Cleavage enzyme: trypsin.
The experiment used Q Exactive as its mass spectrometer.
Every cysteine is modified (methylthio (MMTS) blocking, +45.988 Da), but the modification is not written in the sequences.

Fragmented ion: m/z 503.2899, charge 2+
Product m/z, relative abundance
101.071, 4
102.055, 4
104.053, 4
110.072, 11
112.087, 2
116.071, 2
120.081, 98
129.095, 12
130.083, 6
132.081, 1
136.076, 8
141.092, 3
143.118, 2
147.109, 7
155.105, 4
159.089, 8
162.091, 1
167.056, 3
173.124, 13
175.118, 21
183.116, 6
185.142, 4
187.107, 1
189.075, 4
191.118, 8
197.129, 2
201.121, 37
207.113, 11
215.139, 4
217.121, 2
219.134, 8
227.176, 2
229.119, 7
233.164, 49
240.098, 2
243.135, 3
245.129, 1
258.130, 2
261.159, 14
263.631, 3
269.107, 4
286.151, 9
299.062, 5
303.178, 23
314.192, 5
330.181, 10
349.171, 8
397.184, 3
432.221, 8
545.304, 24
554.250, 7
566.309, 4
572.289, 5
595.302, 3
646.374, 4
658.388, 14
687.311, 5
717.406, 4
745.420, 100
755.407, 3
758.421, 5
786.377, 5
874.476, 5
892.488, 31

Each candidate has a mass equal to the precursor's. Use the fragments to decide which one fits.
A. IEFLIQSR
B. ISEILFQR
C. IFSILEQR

Answer: C
A count of matched b and y ions gives 3 for A, 4 for B and 8 for C.

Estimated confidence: 0.99
Marked peaks:
- Imm-Q, 101.071
- Imm-E, 102.055
- Imm-R-NH3, 112.087
- Imm-F, 120.081
- y1, 175.118
- internal LE-CO, 215.139
- internal IL, 227.176
- a2, 233.164
- internal LE, 243.135
- b2, 261.159
- y2-NH3, 286.151
- y2, 303.178
- b3-H2O, 330.181
- y3, 432.221
- y4, 545.304
- y5, 658.388
- y6, 745.420
- y7-H2O, 874.476
- y7, 892.488